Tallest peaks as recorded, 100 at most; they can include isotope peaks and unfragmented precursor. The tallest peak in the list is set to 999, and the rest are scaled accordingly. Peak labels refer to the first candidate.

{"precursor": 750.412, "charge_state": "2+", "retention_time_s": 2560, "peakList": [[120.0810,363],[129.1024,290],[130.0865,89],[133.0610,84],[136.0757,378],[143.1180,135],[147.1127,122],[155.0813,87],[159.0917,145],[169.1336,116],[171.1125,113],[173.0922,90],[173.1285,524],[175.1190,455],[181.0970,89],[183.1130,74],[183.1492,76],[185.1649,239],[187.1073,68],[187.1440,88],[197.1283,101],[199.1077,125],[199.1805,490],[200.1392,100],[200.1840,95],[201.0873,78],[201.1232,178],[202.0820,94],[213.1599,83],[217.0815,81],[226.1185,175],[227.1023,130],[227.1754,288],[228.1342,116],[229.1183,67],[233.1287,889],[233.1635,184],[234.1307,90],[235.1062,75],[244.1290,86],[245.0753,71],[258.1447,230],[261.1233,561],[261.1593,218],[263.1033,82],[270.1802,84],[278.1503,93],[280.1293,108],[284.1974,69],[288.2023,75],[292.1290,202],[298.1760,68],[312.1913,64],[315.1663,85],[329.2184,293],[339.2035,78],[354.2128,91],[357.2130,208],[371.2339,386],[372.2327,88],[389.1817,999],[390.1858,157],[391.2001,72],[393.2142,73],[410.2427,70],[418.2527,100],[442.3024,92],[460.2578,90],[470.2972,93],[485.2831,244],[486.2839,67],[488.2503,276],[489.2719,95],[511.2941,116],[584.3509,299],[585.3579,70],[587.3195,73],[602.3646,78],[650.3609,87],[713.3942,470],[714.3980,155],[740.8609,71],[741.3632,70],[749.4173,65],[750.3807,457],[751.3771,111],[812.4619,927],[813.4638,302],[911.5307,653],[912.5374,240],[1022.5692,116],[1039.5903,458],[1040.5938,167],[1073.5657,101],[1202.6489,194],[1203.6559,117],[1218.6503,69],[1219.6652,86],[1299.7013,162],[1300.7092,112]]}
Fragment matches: y1 175.1190, y4 485.2831, y5 584.3509, y6 713.3942, y7 812.4619, y8 911.5307, y9 1039.5903, y10 1202.6489, y11 1299.7013, y11²⁺ 650.3609, b2 201.1232, b3 298.1760, y3-NH3 354.2128, y9-NH3 1022.5692, y9-H2O²⁺ 511.2941, b2-H2O 183.1130, a2 173.1285, a3 270.1802, internal-PYQ 389.1817, internal-YQV 391.2001, internal-VNPV 410.2427, internal-PYQV 488.2503, internal-PYQVV 587.3195, immonium Y 136.0757, internal-PYQ 13C 390.1858, y4 13C 486.2839, y5 13C 585.3579, y6 13C 714.3980, y7 13C 813.4638, y8 13C 912.5374, y9 13C 1040.5938, y10 13C 1203.6559, y11 13C 1300.7092
Possible identities:
1. SLPYQVVEVNPVR | very strong, 99%
Mods: none; Molecular formula: C68H110N18O20; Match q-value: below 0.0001; Source protein: Prostaglandin E synthase 2 (Ptges2, Q8BWM0); Residues: 123-135; Organism: Mus musculus; Peptide ends: one end was not made by the enzyme; Order not fixed by the main ion series: S1-L2, N10-V12

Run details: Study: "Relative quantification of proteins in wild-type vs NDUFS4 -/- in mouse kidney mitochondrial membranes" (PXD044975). The sample comes from Mus musculus. Conditions of this sample: material: kidney mitochondrial membranes; genotype: wild type; health: healthy; time: age 4-5 weeks. The enzyme used for digestion was trypsin. The mass spectrometer used was Q Exactive HF, with HCD as the fragmentation method.